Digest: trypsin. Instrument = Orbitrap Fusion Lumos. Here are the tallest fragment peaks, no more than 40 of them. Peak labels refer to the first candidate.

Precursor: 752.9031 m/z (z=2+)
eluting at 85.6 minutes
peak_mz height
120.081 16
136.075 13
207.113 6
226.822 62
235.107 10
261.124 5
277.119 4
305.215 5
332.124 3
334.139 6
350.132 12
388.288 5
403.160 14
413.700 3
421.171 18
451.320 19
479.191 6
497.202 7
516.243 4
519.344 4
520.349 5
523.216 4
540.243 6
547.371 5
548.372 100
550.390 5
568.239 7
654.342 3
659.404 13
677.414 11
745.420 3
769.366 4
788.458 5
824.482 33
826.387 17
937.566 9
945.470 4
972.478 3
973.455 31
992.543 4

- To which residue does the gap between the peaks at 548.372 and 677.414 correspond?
  The distance between the peaks is 129.042, which fits the residue mass of glutamate (E), 129.043.

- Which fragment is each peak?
  451.32	y1 +K[TMTpro]
548.37	y2 +P
677.41	y3 +E
824.48	y4 +F
937.57	y5 +I
235.11	b2 +FS
497.20	b4 +FD
568.24	b5 +A
659.40	y3-H2O
479.19	b4-H2O
207.11	a2
540.24	a5
277.12	FE internal
332.12	SFD-H2O internal
334.14	FDA internal
350.13	SFD internal
421.17	SFDA internal
120.08	imm F
305.22	cleaved tag

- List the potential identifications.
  {"FSFDAIFEPK[TMTpro]": "strong, 95%"}

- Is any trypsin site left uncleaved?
  No missed cleavages.

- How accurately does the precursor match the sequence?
  The expected m/z is 752.9040, making the error -1.2 ppm.